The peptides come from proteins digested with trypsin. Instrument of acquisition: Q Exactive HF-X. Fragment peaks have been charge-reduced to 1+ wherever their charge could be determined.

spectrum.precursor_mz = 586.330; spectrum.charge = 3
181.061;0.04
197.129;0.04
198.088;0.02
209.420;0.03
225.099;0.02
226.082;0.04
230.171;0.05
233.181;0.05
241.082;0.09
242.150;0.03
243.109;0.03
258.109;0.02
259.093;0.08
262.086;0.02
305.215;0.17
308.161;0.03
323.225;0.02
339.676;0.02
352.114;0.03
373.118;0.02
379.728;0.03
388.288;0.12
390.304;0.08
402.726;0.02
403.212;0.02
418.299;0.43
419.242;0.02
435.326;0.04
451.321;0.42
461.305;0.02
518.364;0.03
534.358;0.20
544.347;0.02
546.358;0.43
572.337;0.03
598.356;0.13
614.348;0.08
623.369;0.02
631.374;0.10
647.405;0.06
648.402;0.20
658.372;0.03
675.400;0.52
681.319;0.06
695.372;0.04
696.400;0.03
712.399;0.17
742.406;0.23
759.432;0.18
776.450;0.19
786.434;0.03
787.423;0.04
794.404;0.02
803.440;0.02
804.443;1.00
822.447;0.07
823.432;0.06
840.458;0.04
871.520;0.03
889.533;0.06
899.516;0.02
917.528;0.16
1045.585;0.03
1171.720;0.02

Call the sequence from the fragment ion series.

The precursor m/z of 586.330 at charge 3+ translates to a neutral mass of 1755.968 Da.

y series, read from the C-terminus, starting from water plus a proton (19.018):
y1 451.321: +432.303 = K(+304.21)
y2 598.356: +147.035 = M(+15.99)
y3 712.399: +114.043 = N
y4 840.458: +128.059 = Q
Delta (MH+ - last y): 916.52 = a gap that this step does not resolve

For the b series, read from the N-terminus and start from a proton (1.007):
b1 418.299: +417.292 = L/I with the terminal +304.21
b2 546.358: +128.059 = Q
b3 675.400: +129.042 = E
b4 804.443: +129.043 = E
b5 917.528: +113.085 = L/I
b6 1045.585: +128.057 = Q
From the last b ion up to MH+ less water: 693.38 = a gap that this step does not resolve

Peptide matched to the spectrum: [TMTpro]-LQEEIQNM[Oxidation]K[TMTpro], computed mass 1755.969 Da. The steps do not tell L from I, so the letters chosen there are not shown by the ladders.

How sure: 0.99
Marked peaks: int. EE-18 = 241.082, int. IQ = 242.150, int. QN = 243.109, int. QE = 258.109, int. EE = 259.093, int. NM[Oxidation] = 262.086, cleaved tag = 305.215, a1 = 390.304, b1 = 418.299, y1 = 451.321, a2 = 518.364, y2-64 = 534.358, b2 = 546.358, y2 = 598.356, a3 = 647.405, y3-64 = 648.402, b3-17 = 658.372, b3 = 675.400, y3-17 = 695.372, y3 = 712.399, a4 = 776.450, b4-18 = 786.434, b4-17 = 787.423, b4 = 804.443, y4-18 = 822.447, y4-17 = 823.432, y4 = 840.458, a5 = 889.533, b5-18 = 899.516, b5 = 917.528, b6 = 1045.585